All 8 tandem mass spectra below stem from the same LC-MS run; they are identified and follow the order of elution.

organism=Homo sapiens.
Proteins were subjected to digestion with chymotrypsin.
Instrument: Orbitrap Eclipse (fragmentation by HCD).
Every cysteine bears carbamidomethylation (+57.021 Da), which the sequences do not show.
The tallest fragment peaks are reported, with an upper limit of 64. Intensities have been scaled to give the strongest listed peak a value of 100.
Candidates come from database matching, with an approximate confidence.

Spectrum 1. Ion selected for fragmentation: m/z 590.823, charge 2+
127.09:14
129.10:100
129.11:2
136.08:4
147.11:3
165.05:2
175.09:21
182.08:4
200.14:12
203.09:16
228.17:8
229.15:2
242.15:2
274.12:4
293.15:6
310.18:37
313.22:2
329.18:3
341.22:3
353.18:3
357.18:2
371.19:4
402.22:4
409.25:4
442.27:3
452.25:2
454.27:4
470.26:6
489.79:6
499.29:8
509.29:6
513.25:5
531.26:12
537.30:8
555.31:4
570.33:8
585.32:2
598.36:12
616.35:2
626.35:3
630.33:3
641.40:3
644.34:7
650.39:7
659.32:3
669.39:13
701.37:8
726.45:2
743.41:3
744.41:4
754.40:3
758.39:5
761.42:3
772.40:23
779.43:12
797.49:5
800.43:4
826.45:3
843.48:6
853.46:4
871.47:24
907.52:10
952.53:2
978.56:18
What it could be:
- AMAKEIGAVKY	99%
Protein match: Ras-related C3 botulinum toxin substrate 1 (RAC1, P63000)
Taxon: Homo sapiens
Annotated peaks:
136.08 → immonium Y
175.09 → a2
182.08 → y1
200.14 → int. AK
203.09 → b2
228.17 → int. VK
242.15 → int. IGA
274.12 → b3
293.15 → y2-NH3
310.18 → y2
329.18 → int. AKE
341.22 → int. IGAV
371.19 → int. EIGA
402.22 → b4
409.25 → y3
442.27 → int. AKEI
454.27 → y8^2+
489.79 → y9^2+
513.25 → b5-H2O
531.26 → b5
537.30 → y5
555.31 → y10^2+
644.34 → b6
650.39 → y6
701.37 → b7
744.41 → a8
754.40 → b8-H2O
761.42 → y7-H2O
772.40 → b8
779.43 → y7
843.48 → a9
853.46 → b9-H2O
871.47 → b9
907.52 → y8
978.56 → y9

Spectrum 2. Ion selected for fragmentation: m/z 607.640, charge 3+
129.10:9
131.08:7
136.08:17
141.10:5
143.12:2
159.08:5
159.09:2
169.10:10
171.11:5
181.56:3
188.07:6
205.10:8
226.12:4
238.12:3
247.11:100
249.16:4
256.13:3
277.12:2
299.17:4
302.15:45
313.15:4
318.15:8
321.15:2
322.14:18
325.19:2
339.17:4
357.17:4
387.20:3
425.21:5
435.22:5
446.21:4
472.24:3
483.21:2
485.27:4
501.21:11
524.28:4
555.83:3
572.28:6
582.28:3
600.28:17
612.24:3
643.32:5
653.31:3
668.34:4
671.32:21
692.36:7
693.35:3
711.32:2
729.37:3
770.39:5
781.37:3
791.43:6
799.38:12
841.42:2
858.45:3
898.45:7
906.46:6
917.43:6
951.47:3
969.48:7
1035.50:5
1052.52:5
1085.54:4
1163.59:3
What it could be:
- SAYIKEVDEKPASTPW	99%
Protein match: Actin-related protein 2/3 complex subunit 1A (ARPC1A, Q92747)
Taxon: Homo sapiens
Annotated peaks:
131.08 → a2
136.08 → immonium Y
159.08 → b2
159.09 → immonium W
205.10 → y1
238.12 → int. PAS-H2O
256.13 → int. PAS
302.15 → y2
322.14 → b3
357.17 → int. PAST
435.22 → b4
472.24 → int. KEVD
692.36 → b6
791.43 → b7
906.46 → b8
1035.50 → b9
1163.59 → b10

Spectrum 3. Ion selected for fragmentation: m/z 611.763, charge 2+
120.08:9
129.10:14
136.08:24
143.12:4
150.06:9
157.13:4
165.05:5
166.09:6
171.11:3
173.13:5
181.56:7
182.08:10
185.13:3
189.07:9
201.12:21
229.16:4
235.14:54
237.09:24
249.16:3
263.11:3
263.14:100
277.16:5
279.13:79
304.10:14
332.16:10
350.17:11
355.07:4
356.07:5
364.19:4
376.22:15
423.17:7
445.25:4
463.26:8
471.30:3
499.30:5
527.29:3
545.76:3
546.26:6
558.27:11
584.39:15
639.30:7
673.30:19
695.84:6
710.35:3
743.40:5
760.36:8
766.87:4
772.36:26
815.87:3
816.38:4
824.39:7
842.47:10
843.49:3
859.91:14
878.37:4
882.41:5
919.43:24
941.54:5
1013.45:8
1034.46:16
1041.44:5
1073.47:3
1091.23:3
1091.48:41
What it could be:
- MGDFVDRGYY	99%
Protein match: Serine/threonine-protein phosphatase 6 catalytic subunit (PPP6C, O00743)
Taxon: Homo sapiens
Annotated peaks:
120.08 → immonium F
136.08 → immonium Y
182.08 → y1
189.07 → b2
304.10 → b3
558.27 → y4
673.30 → y5
772.36 → y6
878.37 → b8
919.43 → y7
1013.45 → a9
1034.46 → y8
1041.44 → b9
1073.47 → y9-H2O
1091.48 → y9

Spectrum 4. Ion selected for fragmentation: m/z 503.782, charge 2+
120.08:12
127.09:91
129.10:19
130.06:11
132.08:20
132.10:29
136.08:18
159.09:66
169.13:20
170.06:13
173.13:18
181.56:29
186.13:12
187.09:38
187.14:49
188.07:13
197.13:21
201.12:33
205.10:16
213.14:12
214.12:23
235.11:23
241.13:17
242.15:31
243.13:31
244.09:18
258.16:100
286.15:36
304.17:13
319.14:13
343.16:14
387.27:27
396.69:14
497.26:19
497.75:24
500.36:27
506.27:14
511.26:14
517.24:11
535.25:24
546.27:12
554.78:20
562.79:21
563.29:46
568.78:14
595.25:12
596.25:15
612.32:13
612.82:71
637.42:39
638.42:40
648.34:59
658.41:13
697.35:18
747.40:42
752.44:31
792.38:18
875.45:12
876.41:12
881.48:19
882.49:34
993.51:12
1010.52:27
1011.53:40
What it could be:
- KGYADIVQL	85%
- something else	15%
Protein match: Osteoclast-stimulating factor 1 (OSTF1, Q92882)
Taxon: Homo sapiens
Annotated peaks:
132.10 → y1
136.08 → immonium Y
186.13 → b2
242.15 → y2-H2O
243.13 → y2-NH3
517.24 → b5-H2O
535.25 → b5
648.34 → b6
747.40 → b7
875.45 → b8

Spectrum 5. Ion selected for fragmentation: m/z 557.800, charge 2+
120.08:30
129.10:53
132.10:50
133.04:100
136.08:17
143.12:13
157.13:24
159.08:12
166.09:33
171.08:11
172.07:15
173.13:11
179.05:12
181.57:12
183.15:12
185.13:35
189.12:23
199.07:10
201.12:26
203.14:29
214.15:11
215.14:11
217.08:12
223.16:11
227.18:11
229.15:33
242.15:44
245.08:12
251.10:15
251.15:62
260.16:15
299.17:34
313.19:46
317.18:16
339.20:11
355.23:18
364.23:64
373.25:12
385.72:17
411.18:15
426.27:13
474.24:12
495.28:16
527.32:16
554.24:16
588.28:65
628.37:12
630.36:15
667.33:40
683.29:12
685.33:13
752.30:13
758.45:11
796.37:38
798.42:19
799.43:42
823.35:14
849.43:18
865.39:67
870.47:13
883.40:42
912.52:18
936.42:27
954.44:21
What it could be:
- DMKVNPIQGL	99%
Protein match: Cytochrome c oxidase subunit 4 isoform 1, mitochondrial (COX4I1, P13073)
Taxon: Homo sapiens
Annotated peaks:
132.10 → y1
189.12 → y2
299.17 → y3-H2O
317.18 → y3
474.24 → b4
527.32 → y5
588.28 → b5
667.33 → b6-H2O
685.33 → b6
798.42 → b7

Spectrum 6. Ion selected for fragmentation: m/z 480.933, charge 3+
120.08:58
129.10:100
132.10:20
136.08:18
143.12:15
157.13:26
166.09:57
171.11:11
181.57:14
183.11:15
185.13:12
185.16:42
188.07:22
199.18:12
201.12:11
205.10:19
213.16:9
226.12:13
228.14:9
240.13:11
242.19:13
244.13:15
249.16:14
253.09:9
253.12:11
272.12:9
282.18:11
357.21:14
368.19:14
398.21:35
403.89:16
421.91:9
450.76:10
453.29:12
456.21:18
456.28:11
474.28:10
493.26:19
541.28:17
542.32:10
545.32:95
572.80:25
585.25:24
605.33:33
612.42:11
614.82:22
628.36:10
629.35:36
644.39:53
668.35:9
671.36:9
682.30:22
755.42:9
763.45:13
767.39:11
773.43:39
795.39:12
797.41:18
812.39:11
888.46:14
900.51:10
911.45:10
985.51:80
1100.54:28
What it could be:
- VIKDPDEVARLW	99%
Annotated peaks:
185.16 → a2
205.10 → y1
213.16 → b2
357.21 → int. IKD
456.28 → b4
474.28 → y3
493.26 → y8^2+
545.32 → y4
614.82 → y10^2+
644.39 → y5
671.36 → y11^2+
755.42 → y6-H2O
773.43 → y6
797.41 → b7
888.46 → y7
985.51 → y8
1100.54 → y9

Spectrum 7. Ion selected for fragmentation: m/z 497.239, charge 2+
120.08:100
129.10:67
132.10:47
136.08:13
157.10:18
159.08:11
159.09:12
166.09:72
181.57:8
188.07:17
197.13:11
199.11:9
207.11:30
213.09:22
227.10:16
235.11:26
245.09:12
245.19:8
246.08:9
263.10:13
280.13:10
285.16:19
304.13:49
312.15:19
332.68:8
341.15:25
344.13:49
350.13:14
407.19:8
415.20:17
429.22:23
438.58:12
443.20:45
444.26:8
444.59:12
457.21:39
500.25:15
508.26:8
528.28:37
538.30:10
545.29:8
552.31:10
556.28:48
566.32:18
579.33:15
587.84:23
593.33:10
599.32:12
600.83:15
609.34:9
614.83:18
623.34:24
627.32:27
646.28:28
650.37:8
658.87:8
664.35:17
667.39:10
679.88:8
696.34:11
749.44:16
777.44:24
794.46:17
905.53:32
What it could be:
- VPDMIASNF	99%
Annotated peaks:
120.08 → immonium F
166.09 → y1
197.13 → b2
263.10 → y2-NH3
280.13 → y2
312.15 → b3
344.13 → int. PDM
350.13 → y3-NH3
415.20 → a4
443.20 → b4
457.21 → int. PDMI
556.28 → b5
599.32 → a6
627.32 → b6
696.34 → b7-H2O

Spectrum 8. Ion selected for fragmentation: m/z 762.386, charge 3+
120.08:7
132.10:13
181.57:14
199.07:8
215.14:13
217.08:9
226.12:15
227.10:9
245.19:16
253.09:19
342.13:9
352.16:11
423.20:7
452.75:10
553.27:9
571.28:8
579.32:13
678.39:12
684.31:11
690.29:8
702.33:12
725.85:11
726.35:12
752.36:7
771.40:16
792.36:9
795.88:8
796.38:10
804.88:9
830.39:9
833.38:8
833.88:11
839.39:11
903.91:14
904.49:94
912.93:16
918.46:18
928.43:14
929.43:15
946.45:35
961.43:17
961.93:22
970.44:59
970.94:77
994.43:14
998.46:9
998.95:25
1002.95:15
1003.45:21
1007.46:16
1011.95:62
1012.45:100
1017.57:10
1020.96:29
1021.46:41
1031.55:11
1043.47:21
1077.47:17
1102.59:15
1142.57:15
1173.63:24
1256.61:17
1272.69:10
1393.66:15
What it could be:
- KDESETPAAGGPQLPEVSLGRF	90%
Protein match: Membrane-associated phosphatidylinositol transfer protein 3 (PITPNM3, Q9BZ71)
Taxon: Homo sapiens
Annotated peaks:
120.08 → immonium F
226.12 → b2-H2O
227.10 → b2-NH3
452.75 → y8^2+
579.32 → y5
678.39 → y6
690.29 → b6
795.88 → b16-NH3^2+
796.38 → b16-NH3^2+ isotope
904.49 → y8
929.43 → b9
1017.57 → y9
1043.47 → b11
Probably co-isolated: DHVAALFPGDVDRL, charge 2, m/z 762.90; its peaks: y1 132.10, b2 253.09, b3 352.16, b4 423.20, y7 771.40, y8 918.46, y9 1031.55, y10 1102.59, y11 1173.63, y12 1272.69